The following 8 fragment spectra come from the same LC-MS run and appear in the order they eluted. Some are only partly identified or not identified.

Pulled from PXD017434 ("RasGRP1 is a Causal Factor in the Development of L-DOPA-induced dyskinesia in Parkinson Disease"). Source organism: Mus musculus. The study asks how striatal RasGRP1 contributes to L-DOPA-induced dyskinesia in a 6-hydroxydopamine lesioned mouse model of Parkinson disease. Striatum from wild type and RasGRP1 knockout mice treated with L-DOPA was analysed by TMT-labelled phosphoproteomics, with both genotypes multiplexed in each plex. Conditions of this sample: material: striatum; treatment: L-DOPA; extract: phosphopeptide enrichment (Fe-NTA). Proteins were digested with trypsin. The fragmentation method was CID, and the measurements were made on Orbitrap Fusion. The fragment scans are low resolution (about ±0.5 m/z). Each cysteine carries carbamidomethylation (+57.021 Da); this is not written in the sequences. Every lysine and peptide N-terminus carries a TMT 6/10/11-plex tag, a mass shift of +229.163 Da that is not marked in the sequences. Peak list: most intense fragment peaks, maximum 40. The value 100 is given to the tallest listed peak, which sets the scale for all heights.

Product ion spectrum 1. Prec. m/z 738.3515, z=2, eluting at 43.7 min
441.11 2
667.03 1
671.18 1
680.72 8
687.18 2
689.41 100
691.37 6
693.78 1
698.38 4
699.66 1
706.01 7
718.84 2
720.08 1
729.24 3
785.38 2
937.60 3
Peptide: AAS[Phospho]MDNNSK - strong
PTMs: phosphorylation on S3
Precursor error: -0.6 ppm
Cleavages seen: 2 of 8
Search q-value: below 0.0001
Neutral mass: 1474.688 Da
Order not shown by the fragments: A1-S3, M4-D5, N6-K9
Fragment annotation: 687.18 [b5-H3PO4], 689.41 [prec-H3PO4++], 691.37 [y4], 785.38 [b5], 937.60 [y6]

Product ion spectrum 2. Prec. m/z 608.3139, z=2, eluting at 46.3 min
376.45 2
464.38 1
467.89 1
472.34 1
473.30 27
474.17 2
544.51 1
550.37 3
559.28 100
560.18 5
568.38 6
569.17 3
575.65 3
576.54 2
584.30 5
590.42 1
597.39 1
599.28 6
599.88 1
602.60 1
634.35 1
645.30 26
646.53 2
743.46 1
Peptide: SMGAS[Phospho]PK - moderate; alternatively S[Phospho]MGASPK - very weak
Too few site-determining ions to place the modification firmly.
Neutral mass: 1214.613 Da
Fragment annotation under the best match: 473.30 [y2], 474.17 [y2 13C], 559.28 [prec-H3PO4++], 645.30 [b5-H3PO4]

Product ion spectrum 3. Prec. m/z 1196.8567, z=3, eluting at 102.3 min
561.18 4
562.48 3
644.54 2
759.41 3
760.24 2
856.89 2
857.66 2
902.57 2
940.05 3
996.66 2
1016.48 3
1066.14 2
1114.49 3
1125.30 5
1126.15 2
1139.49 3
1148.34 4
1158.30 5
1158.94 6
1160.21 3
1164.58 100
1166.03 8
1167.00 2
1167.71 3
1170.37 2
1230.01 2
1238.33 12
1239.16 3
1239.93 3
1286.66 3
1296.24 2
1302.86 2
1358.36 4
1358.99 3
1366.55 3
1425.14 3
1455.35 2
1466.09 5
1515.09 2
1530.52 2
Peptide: ES[Phospho]ESDQEPEEEIGMTSEKNPQDEQER - weak; alternatively ESES[Phospho]DQEPEEEIGMTSEKNPQDEQER - weak
Too few site-determining ions to place the modification firmly.
Neutral mass: 3587.548 Da
Fragment annotation under the best match: 561.18 [y4], 759.41 [b5-H3PO4], 760.24 [b5-H3PO4 13C], 1016.48 [b7-H3PO4], 1114.49 [b7], 1125.30 [y17++], 1164.58 [prec-H3PO4+++], 1238.33 [y19++], 1302.86 [y20++], 1366.55 [y21++], 1466.09 [b22-H3PO4++], 1530.52 [b23-H3PO4++]

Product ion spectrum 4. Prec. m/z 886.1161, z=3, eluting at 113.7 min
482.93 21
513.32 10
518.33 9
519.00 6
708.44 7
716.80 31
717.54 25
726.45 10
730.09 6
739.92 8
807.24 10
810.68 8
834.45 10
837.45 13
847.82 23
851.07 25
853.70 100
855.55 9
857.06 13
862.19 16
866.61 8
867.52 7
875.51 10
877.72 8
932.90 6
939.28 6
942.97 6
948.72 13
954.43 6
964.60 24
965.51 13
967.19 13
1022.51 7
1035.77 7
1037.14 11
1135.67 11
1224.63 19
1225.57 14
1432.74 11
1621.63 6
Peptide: TVNT[Phospho]VESLAPGGADAPGPAEHK - weak; alternatively T[Phospho]VNTVESLAPGGADAPGPAEHK - very weak; alternatively TVNTVES[Phospho]LAPGGADAPGPAEHK - very weak
Too few site-determining ions to place the modification firmly.
Neutral mass: 2655.326 Da
Fragment annotation under the best match: 482.93 [y7++], 513.32 [y2], 518.33 [y8++], 716.80 [y13++], 726.45 [b5-H3PO4], 810.68 [y5], 853.70 [prec-H3PO4+++], 855.55 [b6-H3PO4], 964.60 [y7], 965.51 [y7 13C], 1022.51 [b7-H2O], 1035.77 [y8], 1135.67 [b8-H2O], 1224.63 [b9], 1225.57 [b9 13C], 1432.74 [y13], 1621.63 [b14]

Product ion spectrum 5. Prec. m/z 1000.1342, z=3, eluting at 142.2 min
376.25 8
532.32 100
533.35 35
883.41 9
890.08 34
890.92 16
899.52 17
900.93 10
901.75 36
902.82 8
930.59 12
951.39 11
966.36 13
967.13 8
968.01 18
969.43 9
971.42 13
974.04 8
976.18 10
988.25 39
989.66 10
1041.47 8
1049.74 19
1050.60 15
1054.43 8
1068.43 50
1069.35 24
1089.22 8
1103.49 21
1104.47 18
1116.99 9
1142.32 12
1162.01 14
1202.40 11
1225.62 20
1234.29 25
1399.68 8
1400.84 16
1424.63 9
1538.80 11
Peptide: TVS[Phospho]VEGDAPGSDLSTAVDSPGSQPPYR - moderate; alternatively T[Phospho]VSVEGDAPGSDLSTAVDSPGSQPPYR - very weak
Too few site-determining ions to place the modification firmly.
Neutral mass: 2997.381 Da
Fragment annotation under the best match: 532.32 [y4], 533.35 [y4 13C], 883.41 [y8-H2O], 890.08 [b16-H2O++], 901.75 [y8], 902.82 [y8 13C], 966.36 [y19++], 969.43 [a7], 971.42 [y9-NH3], 988.25 [y9], 1068.43 [b8], 1069.35 [b8 13C], 1089.22 [b20-H2O++], 1103.49 [y10], 1104.47 [y10 13C], 1202.40 [y11], 1234.29 [b23++], 1424.63 [b12]

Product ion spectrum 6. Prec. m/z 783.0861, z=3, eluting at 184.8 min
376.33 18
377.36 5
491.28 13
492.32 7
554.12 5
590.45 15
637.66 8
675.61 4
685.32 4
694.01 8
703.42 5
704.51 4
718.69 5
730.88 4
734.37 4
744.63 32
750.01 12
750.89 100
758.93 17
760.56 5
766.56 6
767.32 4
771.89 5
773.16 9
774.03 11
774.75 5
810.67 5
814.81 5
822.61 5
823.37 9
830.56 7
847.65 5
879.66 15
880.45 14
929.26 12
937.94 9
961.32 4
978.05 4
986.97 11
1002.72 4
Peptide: SKSMT[Phospho]AELEELVDK - weak; alternatively SKS[Phospho]MTAELEELVDK - weak; alternatively S[Phospho]KSMTAELEELVDK - very weak
Too few site-determining ions to place the modification firmly.
Neutral mass: 2346.236 Da
Fragment annotation under the best match: 376.33 [y1], 377.36 [y1 13C], 491.28 [y2], 590.45 [y3], 637.66 [b7++ or y9++], 694.01 [b8++], 703.42 [y4], 744.63 [b3-NH3 or y11-H3PO4++], 750.89 [prec-H3PO4+++], 774.03 [b10-H3PO4++], 823.37 [b10++], 830.56 [b11-H3PO4++], 879.66 [b11++], 929.26 [b12++], 937.94 [b13-H3PO4++], 986.97 [b13++]

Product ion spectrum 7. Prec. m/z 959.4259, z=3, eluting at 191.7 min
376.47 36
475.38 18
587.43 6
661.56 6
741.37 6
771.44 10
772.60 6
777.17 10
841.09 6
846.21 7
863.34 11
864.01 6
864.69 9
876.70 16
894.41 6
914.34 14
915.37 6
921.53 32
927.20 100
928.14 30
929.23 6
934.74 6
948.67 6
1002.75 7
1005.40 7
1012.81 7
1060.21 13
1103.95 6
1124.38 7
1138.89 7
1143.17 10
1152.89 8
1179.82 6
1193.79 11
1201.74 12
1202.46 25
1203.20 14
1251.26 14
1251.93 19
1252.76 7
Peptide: VAELEEEQS[Phospho]QGSS[Phospho]SYSDWVK - very weak; alternatively VAELEEEQS[Phospho]QGSSS[Phospho]YSDWVK - very weak; alternatively VAELEEEQSQGSS[Phospho]S[Phospho]YSDWVK - very weak; alternatively VAELEEEQSQGS[Phospho]S[Phospho]SYSDWVK - very weak
Too few site-determining ions to place the modification firmly.
Neutral mass: 2875.256 Da
Fragment annotation under the best match: 376.47 [y1], 475.38 [y2], 661.56 [y3], 771.44 [b5], 772.60 [b5 13C], 777.17 [y11++], 863.34 [y5], 876.70 [b14-H3PO4++], 927.20 [prec-H3PO4+++], 1201.74 [b18++], 1202.46 [b19-H3PO4++], 1251.26 [b19++]

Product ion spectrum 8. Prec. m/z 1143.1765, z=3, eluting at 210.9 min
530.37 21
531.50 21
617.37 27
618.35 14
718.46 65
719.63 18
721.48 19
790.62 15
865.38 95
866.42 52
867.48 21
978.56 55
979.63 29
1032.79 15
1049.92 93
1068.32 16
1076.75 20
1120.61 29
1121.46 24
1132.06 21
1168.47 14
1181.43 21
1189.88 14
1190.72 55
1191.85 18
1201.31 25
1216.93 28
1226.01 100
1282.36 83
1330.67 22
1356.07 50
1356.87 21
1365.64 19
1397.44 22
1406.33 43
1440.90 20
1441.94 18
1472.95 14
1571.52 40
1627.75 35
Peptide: VYQTS[Phospho]PTDEDEEDDESSAAALFTSELLR - moderate; alternatively VYQTSPTDEDEEDDES[Phospho]SAAALFTSELLR - very weak; alternatively VYQTSPTDEDEEDDESS[Phospho]AAALFTSELLR - very weak
Too few site-determining ions to place the modification firmly.
Neutral mass: 3426.508 Da
Fragment annotation under the best match: 530.37 [y4], 617.37 [y5], 618.35 [y5 13C], 718.46 [y6], 719.63 [y6 13C], 721.48 [b4], 865.38 [y7], 866.42 [y7 13C], 978.56 [y8], 979.63 [y8 13C], 1049.92 [y19++], 1120.61 [y10], 1121.46 [y10 13C], 1181.43 [b19-H2O++ or b19-NH3++], 1189.88 [b19++], 1282.36 [b21++], 1330.67 [b9], 1365.64 [y13], 1406.33 [b23++], 1440.90 [b24-H2O++]